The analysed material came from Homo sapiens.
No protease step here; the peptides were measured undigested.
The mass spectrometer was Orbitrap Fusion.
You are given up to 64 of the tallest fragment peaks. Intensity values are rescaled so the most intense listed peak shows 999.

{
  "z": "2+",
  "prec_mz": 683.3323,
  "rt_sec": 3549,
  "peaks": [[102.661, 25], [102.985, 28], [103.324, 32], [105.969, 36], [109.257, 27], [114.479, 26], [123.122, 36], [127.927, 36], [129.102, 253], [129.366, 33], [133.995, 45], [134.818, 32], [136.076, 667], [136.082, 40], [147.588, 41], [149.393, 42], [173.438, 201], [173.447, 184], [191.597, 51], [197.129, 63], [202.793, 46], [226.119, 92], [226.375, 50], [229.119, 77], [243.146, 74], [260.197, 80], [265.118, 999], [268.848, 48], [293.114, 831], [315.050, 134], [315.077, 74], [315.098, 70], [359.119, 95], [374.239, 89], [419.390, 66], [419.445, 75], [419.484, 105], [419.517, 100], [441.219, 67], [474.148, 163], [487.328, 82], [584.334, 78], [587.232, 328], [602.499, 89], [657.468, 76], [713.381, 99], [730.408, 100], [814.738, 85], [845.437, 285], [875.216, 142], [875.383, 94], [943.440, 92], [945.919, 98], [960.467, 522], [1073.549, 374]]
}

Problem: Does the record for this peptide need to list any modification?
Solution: No, none.

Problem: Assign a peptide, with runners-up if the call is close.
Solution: {"YEIDDQDLNKI": "99%"}

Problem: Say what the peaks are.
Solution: 260.197: y2 | 374.239: y3 | 487.328: y4 | 730.408: y6 | 845.437: y7 | 960.467: y8 | 1073.549: y9 | 293.114: b2 | 713.381: y6-17 | 943.440: y8-17 | 265.118: a2 | 229.119: internal-ID | 243.146: internal-NK | 359.119: internal-DDQ | 474.148: internal-DDQD | 136.076: imm(Y)

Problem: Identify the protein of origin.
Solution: La-related protein 1B (LARP1B, Q659C4), residues 438 to 448.

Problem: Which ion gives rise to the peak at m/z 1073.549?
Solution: Peak at m/z 1073.549, assigned y9: the last 9 residues (IDDQDLNKI), charge 1+.

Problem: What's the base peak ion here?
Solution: The peak at m/z 265.118 is assigned to a2, which represents the first 2 residues (YE), charge 1+, minus CO.